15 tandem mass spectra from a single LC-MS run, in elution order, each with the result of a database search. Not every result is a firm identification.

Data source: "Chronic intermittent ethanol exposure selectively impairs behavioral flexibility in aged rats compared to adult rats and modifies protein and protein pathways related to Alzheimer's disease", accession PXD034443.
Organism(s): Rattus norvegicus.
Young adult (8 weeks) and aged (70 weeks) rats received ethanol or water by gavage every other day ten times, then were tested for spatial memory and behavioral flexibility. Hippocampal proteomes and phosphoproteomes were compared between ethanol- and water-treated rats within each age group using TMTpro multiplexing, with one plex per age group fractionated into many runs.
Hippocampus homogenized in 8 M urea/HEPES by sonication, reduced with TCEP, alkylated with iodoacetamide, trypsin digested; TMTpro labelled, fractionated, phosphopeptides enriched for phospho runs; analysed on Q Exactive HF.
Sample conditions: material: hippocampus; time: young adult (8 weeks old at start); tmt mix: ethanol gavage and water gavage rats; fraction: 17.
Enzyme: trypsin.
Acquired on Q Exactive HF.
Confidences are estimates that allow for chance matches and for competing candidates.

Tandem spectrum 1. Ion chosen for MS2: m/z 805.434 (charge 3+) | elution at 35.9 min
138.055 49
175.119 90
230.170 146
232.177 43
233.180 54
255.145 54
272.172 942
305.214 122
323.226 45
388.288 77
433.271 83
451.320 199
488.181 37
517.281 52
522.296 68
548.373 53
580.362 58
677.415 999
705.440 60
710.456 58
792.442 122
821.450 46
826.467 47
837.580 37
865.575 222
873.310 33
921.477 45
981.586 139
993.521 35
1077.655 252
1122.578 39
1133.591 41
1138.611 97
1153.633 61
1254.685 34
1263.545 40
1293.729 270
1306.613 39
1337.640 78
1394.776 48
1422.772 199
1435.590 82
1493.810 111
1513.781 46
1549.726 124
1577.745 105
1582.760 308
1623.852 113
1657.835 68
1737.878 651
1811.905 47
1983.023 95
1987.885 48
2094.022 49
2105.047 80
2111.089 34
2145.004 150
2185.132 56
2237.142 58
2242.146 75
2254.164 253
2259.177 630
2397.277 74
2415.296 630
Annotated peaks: 305.214 is intact tag, 433.271 is b1, 451.320 is y1, 580.362 is y2, 677.415 is y3, 792.442 is y4, 837.580 is a2, 865.575 is b2, 921.477 is y5, 1077.655 is b4, 1293.729 is b6, 1337.640 is y9, 1394.776 is a7, 1422.772 is b7, 1493.810 is b8, 1549.726 is y11, 1737.878 is b10
First choice: [TMTpro]-QK[TMTpro]PDTDEAEDPEK[TMTpro], probability 0.99
Modified residues: a TMTpro tag on the N-terminus, a TMTpro tag on K2 and a TMTpro tag on K13; Matched intensity: 40%; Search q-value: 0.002

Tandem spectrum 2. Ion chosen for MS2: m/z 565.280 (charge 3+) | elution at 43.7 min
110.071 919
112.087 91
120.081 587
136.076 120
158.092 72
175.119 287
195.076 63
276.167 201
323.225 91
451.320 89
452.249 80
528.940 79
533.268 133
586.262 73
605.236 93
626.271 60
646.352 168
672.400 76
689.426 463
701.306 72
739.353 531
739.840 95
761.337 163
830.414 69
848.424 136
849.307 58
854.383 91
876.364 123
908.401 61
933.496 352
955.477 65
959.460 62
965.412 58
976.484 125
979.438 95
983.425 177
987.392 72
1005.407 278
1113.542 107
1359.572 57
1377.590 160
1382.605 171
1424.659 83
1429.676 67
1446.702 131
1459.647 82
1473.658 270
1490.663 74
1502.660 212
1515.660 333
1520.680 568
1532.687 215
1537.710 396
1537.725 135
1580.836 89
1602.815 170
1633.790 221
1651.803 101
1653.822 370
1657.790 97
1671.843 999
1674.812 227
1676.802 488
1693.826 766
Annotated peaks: 112.087 is R-NH3 immonium, 136.076 is Y immonium, 158.092 is y1-NH3, 175.119 is y1, 626.271 is y5, 672.400 is b3-NH3, 689.426 is b3, 739.353 is y6, 876.364 is y7, 955.477 is b5, 987.392 is y8-H2O, 1005.407 is y8, 1693.826 is precursor
First choice: [TMTpro]-RLDEDLAGYC[Carbamidomethyl]R, carrying a sodium ion in place of a proton (+21.982 Da) at an undetermined site, probability 0.90

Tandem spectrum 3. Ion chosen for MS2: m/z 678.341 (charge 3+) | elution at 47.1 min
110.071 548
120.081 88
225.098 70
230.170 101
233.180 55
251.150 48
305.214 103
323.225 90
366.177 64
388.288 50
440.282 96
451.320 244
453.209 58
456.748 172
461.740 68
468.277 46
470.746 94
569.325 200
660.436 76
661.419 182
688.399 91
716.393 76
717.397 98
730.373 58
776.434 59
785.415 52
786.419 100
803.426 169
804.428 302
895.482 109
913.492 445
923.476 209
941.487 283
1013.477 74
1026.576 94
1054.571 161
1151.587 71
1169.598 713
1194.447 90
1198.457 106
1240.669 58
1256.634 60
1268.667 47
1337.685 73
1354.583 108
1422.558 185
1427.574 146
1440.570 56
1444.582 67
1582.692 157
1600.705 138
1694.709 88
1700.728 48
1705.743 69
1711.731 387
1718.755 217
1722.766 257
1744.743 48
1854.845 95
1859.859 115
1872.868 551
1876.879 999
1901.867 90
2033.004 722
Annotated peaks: nothing assigned
First choice: unknown

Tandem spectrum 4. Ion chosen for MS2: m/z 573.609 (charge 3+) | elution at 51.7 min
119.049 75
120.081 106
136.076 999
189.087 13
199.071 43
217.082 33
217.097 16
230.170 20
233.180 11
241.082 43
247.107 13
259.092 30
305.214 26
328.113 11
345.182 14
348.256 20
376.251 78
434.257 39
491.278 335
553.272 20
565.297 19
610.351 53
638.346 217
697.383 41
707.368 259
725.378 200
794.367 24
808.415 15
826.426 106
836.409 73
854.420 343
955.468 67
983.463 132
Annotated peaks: 120.081 is F immonium, 136.076 is Y immonium, 305.214 is intact tag, 434.257 is b1, 553.272 is y4, 565.297 is b2, 794.367 is b4, 836.409 is y7-H2O, 854.420 is y7
First choice: [TMTpro]-EMNDAAT[Dehydrated]FYTNR, probability 0.35 or other, probability 0.65

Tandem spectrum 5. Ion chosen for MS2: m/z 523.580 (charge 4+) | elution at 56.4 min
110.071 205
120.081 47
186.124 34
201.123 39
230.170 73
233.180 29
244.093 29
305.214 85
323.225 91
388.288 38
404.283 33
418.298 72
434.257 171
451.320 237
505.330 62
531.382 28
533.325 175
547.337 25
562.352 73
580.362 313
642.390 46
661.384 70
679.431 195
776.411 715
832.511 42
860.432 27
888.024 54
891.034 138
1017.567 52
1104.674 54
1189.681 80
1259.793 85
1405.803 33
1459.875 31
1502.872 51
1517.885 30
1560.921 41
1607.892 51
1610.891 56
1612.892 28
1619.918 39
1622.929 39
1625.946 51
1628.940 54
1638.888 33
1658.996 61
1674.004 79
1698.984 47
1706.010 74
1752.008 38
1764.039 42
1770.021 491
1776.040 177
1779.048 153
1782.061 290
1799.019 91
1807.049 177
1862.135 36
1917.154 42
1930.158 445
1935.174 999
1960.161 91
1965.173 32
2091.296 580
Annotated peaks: nothing assigned
First choice: unknown

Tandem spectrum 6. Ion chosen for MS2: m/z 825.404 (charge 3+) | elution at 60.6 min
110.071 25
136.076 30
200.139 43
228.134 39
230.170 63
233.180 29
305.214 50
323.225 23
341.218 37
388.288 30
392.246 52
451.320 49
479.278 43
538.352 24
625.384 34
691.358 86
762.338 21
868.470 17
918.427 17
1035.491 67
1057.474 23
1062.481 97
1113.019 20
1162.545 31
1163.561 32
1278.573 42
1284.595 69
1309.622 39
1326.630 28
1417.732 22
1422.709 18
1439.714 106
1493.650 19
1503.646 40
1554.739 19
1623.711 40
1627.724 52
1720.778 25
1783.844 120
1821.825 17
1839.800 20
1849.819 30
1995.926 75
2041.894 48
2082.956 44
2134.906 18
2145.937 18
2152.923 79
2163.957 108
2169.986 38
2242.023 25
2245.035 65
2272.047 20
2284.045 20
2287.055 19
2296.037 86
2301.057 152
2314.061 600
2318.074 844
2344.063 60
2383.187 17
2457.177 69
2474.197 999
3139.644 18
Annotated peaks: 136.076 is Y immonium, 305.214 is intact tag, 392.246 is b1, 451.320 is y1, 479.278 is b2, 538.352 is y2, 625.384 is y3, 691.358 is b4, 868.470 is y5, 1057.474 is b7, 1417.732 is y9, 1493.650 is b10, 1554.739 is y10, 1720.778 is b12, 1783.844 is y12, 1821.825 is a13, 1849.819 is b13, 1995.926 is y14, 2082.956 is y15, 2474.197 is precursor
First choice: [TMTpro]-SSPDTQDLYC[Carbamidomethyl]LNESSK[TMTpro] and a sodium ion in place of a proton (+21.982 Da), position not fixed by the fragments, probability 0.40 or other, probability 0.60

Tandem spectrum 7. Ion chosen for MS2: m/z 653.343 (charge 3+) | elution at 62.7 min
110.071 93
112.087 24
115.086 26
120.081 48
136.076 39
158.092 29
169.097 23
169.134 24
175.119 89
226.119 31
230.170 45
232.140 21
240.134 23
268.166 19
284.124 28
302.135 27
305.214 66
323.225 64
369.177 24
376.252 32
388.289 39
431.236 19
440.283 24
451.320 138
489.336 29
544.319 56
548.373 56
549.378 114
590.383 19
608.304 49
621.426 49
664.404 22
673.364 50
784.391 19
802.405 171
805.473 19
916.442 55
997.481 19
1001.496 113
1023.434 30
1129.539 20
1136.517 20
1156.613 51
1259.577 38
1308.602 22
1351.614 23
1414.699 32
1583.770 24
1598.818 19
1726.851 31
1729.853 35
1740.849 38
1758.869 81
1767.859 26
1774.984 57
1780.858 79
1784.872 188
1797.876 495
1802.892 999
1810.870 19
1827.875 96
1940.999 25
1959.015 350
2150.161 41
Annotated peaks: 112.087 is R-NH3 immonium, 158.092 is y1-NH3, 175.119 is y1, 232.140 is y2, 305.214 is intact tag, 376.252 is b1, 431.236 is y4, 489.336 is b2, 544.319 is y5, 590.383 is b3, 673.364 is y6, 784.391 is y7-H2O, 802.405 is y7, 805.473 is b5, 1023.434 is y9-NH3, 1136.517 is y10-NH3, 1156.613 is b8, 1351.614 is y12-NH3, 1414.699 is b10, 1598.818 is b12
First choice: [TMTpro]-ALTSQLTDEELAQGR plus a sodium ion in place of a proton (+21.982 Da), site not determined, probability 0.90

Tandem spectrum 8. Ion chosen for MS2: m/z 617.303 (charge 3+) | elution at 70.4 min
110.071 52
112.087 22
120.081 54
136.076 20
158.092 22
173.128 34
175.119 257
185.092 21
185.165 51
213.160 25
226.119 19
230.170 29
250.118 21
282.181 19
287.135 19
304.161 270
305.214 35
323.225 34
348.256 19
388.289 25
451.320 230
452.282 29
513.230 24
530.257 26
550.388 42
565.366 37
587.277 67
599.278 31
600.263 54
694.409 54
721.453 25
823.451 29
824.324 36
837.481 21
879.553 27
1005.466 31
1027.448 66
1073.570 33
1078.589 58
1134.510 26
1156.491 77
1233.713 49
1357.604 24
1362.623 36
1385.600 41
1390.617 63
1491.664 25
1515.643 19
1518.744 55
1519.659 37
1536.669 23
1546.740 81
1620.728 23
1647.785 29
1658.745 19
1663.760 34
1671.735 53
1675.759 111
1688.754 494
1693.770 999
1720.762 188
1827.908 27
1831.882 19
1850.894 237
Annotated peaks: 112.087 is R-NH3 immonium, 120.081 is F immonium, 158.092 is y1-NH3, 175.119 is y1, 287.135 is y2-NH3, 304.161 is y2, 305.214 is intact tag, 452.282 is b1, 513.230 is y4-NH3, 530.257 is y4, 565.366 is b2, 599.278 is y5-H2O, 600.263 is y5-NH3, 694.409 is b3, 1005.466 is y9, 1156.491 is y10, 1518.744 is a11, 1546.740 is b11
First choice: [TMTpro]-FLEESVAMSPEER with a sodium ion in place of a proton (+21.982 Da); the site is not settled, probability 0.90

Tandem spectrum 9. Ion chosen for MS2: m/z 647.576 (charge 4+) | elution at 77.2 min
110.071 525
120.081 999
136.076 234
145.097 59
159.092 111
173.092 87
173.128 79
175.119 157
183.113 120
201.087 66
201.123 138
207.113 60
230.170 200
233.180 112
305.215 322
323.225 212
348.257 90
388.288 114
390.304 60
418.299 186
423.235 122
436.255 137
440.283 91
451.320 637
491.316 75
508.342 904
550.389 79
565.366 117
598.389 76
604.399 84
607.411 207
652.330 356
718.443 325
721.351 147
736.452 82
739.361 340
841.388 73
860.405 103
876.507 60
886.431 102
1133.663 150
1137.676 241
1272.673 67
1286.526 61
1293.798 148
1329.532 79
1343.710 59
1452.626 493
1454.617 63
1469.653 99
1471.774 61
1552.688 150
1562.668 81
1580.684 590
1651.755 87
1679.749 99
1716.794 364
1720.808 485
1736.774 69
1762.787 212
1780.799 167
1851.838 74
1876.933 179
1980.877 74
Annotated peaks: 120.081 is F immonium, 145.097 is internal TA-CO, 173.092 is internal TA, 173.128 is internal VT-CO, 183.113 is internal VT-H2O, 201.087 is internal AE, 201.123 is internal VT, 305.215 is intact tag, 436.255 is b1, 451.320 is y1, 491.316 is y2-NH3, 508.342 is y2, 607.411 is y3, 652.330 is b3, 718.443 is y4-H2O, 721.351 is b4-H2O, 736.452 is y4, 739.361 is b4, 886.431 is b5, 1272.673 is y9, 1343.710 is y10, 1452.626 is b10, 1471.774 is y11, 1552.688 is a11, 1562.668 is b11-H2O, 1580.684 is b11, 1651.755 is a12, 1679.749 is b12, 1762.787 is b13-H2O, 1780.799 is b13, 1851.838 is b14, 1980.877 is b15
First choice: [TMTpro]-MTDSFTEQADQVTAEVGK[TMTpro] + a sodium ion in place of a proton (+21.982 Da) (site open), probability 0.90

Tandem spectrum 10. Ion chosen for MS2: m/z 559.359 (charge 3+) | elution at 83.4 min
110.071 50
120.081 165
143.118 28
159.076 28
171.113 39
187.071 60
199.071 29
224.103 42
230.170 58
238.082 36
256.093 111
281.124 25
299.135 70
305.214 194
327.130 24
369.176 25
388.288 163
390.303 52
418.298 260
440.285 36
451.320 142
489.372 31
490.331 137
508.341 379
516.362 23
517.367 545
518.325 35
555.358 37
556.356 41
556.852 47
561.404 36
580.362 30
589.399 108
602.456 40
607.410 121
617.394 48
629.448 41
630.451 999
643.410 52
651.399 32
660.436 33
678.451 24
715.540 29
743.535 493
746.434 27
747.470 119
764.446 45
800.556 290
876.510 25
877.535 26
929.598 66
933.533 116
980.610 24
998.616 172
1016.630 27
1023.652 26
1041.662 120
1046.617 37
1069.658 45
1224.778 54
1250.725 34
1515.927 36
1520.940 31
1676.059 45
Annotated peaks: 143.118 is internal LG-CO, 159.076 is internal GE-CO, 171.113 is internal LG, 187.071 is internal GE, 199.071 is internal ES[Dehydrated], 238.082 is internal GES[Dehydrated]-H2O, 256.093 is internal GES[Dehydrated], 305.214 is intact tag, 327.130 is internal GES[Dehydrated]A, 369.176 is internal LGES[Dehydrated], 390.303 is a1, 418.298 is b1, 451.320 is y1, 489.372 is a2, 490.331 is y2-H2O, 508.341 is y2, 517.367 is b2, 589.399 is y3-H2O, 602.456 is a3, 607.410 is y3, 630.451 is b3, 660.436 is y4-H2O, 678.451 is y4, 715.540 is a4, 743.535 is b4, 747.470 is y5, 800.556 is b5, 876.510 is y6, 929.598 is b6, 933.533 is y7, 980.610 is b7-H2O, 998.616 is b7, 1041.662 is a8, 1046.617 is y8, 1069.658 is b8, 1676.059 is precursor
First choice: [TMTpro]-LVLLGES[Dehydrated]AVGK[TMTpro], probability 0.85 or other, probability 0.15
Modified residues: a TMTpro tag on the N-terminus, dehydration on S7 and a TMTpro tag on K11; Matched intensity: 79%; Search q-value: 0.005

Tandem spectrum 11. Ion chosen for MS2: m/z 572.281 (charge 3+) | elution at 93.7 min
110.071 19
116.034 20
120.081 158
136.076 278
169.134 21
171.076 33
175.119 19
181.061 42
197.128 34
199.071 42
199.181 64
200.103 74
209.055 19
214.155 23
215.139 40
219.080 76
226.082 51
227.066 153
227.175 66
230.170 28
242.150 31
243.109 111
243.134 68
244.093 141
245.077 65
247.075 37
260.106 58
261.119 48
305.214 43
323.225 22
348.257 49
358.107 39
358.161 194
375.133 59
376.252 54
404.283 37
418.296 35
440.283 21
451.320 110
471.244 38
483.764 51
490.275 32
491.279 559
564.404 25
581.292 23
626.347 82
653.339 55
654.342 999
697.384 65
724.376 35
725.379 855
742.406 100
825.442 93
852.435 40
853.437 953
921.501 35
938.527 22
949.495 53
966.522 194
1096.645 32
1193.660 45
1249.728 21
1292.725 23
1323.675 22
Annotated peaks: 116.034 is y1-NH3, 136.076 is Y immonium, 199.181 is internal LL-CO, 200.103 is internal AQ, 214.155 is internal QL-CO, 215.139 is internal LE-CO, 219.080 is internal DM-CO, 227.066 is internal ED-H2O, 227.175 is internal LL, 242.150 is internal QL, 243.109 is y2-H2O, 243.134 is internal LE, 244.093 is y2-NH3, 245.077 is internal ED, 247.075 is internal DM, 260.106 is internal MQ, 261.119 is y2, 305.214 is intact tag, 348.257 is a1, 358.161 is internal LED, 375.133 is y3-NH3, 376.252 is b1, 471.244 is internal LLED, 491.279 is b2, 626.347 is a3, 654.342 is b3, 697.384 is a4, 725.379 is b4, 825.442 is a5, 853.437 is b5, 938.527 is a6, 949.495 is b6-NH3, 966.522 is b6, 1323.675 is b9
First choice: [TMTpro]-ADYAQLLEDMQN, probability 0.99
Modified residues: a TMTpro tag on the N-terminus; Matched intensity: 82%; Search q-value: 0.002

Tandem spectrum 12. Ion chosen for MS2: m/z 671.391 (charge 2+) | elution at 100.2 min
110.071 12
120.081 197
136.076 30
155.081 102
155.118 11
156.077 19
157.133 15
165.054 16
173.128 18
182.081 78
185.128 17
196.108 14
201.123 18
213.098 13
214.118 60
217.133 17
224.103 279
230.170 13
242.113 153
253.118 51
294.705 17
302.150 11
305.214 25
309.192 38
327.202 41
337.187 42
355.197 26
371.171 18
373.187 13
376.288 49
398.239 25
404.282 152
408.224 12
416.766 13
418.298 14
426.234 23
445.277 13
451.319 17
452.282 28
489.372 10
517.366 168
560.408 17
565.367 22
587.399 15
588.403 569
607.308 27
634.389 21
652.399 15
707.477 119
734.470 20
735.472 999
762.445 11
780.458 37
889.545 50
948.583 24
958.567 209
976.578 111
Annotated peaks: 120.081 is F immonium, 136.076 is Y immonium, 155.081 is internal PG, 157.133 is internal IA-CO, 173.128 is internal SL-CO, 182.081 is y1, 185.128 is internal IA, 201.123 is internal SL, 224.103 is internal PGS-H2O, 242.113 is internal PGS, 253.118 is y2, 302.150 is internal FPG, 305.214 is intact tag, 355.197 is internal PGSL, 373.187 is internal AFPG, 376.288 is a1, 404.282 is b1, 426.234 is internal PGSLA, 489.372 is a2, 517.366 is b2, 560.408 is a3, 588.403 is b3, 607.308 is y6, 707.477 is a4, 735.472 is b4, 889.545 is b6, 948.583 is a7, 958.567 is b7-H2O, 976.578 is b7
First choice: [TMTpro]-VIAFPGSLAY, probability 0.99
Modified residues: a TMTpro tag on the N-terminus; Matched intensity: 86%; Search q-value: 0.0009

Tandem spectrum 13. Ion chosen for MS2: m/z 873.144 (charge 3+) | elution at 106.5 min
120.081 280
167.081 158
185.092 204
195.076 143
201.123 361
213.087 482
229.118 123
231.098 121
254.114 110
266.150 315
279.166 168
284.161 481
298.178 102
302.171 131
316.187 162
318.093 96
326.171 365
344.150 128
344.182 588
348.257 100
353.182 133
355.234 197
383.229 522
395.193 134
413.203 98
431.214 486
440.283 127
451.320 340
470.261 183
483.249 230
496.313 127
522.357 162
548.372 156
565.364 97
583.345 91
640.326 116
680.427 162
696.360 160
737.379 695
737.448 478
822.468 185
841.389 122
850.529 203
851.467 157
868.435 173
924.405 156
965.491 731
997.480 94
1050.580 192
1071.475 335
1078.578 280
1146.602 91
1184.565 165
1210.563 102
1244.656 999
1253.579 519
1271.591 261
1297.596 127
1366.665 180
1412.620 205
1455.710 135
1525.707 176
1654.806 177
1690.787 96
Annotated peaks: 120.081 is F immonium, 355.234 is internal AILG, 451.320 is y1, 522.357 is y2, 680.427 is y4, 737.448 is y5, 850.529 is y6, 924.405 is b9, 1071.475 is b10, 1184.565 is b11, 1253.579 is b12-H2O, 1271.591 is b12, 1366.665 is b13-H2O, 1455.710 is b14, 1654.806 is b16
First choice: DGADIHSDLFISIAQAILGGTAK[TMTpro], probability 0.99
Modified residues: a TMTpro tag on K23; Matched intensity: 25%; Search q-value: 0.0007

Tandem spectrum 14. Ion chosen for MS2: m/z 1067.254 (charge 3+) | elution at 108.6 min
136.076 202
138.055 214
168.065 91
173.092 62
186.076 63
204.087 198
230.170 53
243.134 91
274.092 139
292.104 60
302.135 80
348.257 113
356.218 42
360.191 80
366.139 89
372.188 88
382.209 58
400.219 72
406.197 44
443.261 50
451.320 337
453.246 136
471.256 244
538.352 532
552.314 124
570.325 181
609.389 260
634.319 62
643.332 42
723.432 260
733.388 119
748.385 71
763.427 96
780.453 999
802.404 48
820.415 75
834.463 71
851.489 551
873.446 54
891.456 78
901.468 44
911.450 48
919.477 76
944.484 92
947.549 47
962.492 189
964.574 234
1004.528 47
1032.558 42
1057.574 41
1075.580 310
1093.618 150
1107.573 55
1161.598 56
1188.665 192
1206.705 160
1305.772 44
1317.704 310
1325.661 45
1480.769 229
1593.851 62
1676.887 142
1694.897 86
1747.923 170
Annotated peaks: 136.076 is Y immonium, 173.092 is internal AT, 243.134 is internal LE, 302.135 is internal TAE, 356.218 is internal ILE, 382.209 is b5-H2O, 400.219 is b5, 406.197 is internal LEY, 443.261 is a6, 451.320 is y1, 453.246 is b6-H2O, 471.256 is b6, 538.352 is y2, 552.314 is b7-H2O, 570.325 is b7, 609.389 is y3, 723.432 is y4, 733.388 is b8, 763.427 is y5-NH3, 780.453 is y5, 802.404 is b9-H2O, 820.415 is b9, 834.463 is y6-NH3, 851.489 is y6, 873.446 is b10-H2O, 891.456 is b10, 944.484 is b11-H2O, 947.549 is y7-NH3, 962.492 is b11, 964.574 is y7, 1057.574 is b12-H2O, 1075.580 is b12, 1093.618 is y8, 1188.665 is b13, 1206.705 is y9, 1305.772 is y10, 1317.704 is b14, 1480.769 is b15, 1593.851 is b16, 1676.887 is b17-H2O, 1694.897 is b17, 1747.923 is b18-H2O
First choice: VGATAAVYSAAILEYLTAEVLELAGNASK[TMTpro], probability 0.99
Modified residues: a TMTpro tag on K29; Matched intensity: 80%; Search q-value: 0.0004

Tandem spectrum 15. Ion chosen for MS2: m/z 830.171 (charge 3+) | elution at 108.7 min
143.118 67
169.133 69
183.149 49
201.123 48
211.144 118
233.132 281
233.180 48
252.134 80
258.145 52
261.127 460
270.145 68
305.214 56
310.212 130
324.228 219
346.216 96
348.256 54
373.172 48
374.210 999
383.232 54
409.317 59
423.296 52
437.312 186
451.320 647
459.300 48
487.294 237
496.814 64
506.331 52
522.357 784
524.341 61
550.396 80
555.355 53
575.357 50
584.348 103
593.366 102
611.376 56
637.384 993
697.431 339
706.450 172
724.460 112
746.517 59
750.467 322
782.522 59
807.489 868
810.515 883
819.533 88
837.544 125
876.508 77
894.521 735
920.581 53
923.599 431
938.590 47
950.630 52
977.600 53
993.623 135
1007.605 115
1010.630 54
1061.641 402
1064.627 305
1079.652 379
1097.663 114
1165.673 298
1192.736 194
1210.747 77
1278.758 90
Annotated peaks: 183.149 is internal LP-CO, 201.123 is internal IS, 211.144 is internal LP, 233.132 is a2, 258.145 is internal GLS, 261.127 is b2, 305.214 is intact tag, 310.212 is b3-CH4SO, 324.228 is internal ILP, 346.216 is a3, 373.172 is internal SGLD, 374.210 is b3, 423.296 is b4-CH4SO, 437.312 is internal LILP, 451.320 is y1, 459.300 is a4, 487.294 is b4, 522.357 is y2, 524.341 is internal PLIIS, 584.348 is b5, 611.376 is internal PLIISS, 637.384 is y3, 697.431 is b6, 746.517 is b7-CH4SO, 750.467 is y4, 782.522 is a7, 807.489 is y5, 810.515 is b7, 876.508 is y6-H2O, 894.521 is y6, 923.599 is b8, 1007.605 is y7, 1010.630 is b9, 1064.627 is y8, 1079.652 is b10-H2O, 1097.663 is b10, 1165.673 is y9, 1192.736 is b11-H2O, 1210.747 is b11, 1278.758 is y10
First choice: M[Oxidation]LILPLIISSLITGLSGLDAK[TMTpro], probability 0.99
Modified residues: oxidation on M1 and a TMTpro tag on K21; Matched intensity: 84%; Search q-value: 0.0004